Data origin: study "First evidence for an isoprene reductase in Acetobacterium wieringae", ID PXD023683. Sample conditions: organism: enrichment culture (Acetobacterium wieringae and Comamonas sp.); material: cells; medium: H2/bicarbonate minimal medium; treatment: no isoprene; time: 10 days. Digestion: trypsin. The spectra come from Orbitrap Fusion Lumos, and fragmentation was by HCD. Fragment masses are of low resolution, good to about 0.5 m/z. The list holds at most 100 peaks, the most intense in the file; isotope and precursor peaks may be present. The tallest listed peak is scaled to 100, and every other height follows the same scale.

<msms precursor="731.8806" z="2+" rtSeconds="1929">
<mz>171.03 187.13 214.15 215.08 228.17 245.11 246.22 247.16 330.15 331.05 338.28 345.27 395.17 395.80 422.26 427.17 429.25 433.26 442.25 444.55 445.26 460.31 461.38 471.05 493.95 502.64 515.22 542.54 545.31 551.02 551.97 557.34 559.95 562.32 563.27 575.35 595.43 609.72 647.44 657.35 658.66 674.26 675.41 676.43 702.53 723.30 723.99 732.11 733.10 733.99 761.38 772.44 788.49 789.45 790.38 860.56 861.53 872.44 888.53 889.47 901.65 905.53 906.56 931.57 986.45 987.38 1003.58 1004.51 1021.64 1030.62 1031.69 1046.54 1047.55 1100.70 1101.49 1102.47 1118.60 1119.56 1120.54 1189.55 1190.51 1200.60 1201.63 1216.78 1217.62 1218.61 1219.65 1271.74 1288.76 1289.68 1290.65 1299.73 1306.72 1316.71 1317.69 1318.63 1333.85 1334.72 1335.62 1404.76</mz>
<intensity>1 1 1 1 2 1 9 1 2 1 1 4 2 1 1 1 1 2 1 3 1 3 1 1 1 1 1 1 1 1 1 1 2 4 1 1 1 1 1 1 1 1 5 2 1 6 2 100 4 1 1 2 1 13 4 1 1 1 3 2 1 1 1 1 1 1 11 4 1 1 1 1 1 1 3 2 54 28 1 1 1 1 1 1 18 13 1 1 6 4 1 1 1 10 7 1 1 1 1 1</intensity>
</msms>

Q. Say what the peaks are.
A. 228.17 (y2-H2O), 246.22 (y2), 345.27 (y3), 433.26 (b3), 460.31 (y4), 461.38 (y4 13C), 559.95 (b9++), 562.32 (b4), 563.27 (b4 13C), 575.35 (y5), 675.41 (b5), 676.43 (b5 13C), 772.44 (b6-NH3), 789.45 (b6), 790.38 (b6 13C), 860.56 (a7), 888.53 (b7), 889.47 (b7 13C), 1003.58 (b8), 1004.51 (b8 13C), 1100.70 (b9-H2O), 1101.49 (b9-NH3), 1102.47 (b9-NH3 13C), 1118.60 (b9), 1119.56 (b9 13C), 1189.55 (a10), 1200.60 (b10-NH3), 1201.63 (b10-NH3 13C), 1217.62 (b10), 1218.61 (b10 13C), 1316.71 (b11), 1317.69 (b11 13C)

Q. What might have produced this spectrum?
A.
  RFEELNVDDVVK | 0.99

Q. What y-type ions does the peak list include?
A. y2, y3, y4 and y5.

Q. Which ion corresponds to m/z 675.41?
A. m/z 675.41 is assigned as b5, that is, the first 5 residues (RFEEL), charge 1+.

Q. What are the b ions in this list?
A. b3, b4, b5, b6, b7, b8, b9, b10 and b11.

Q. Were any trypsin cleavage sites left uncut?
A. The sequence shows 1: after R1.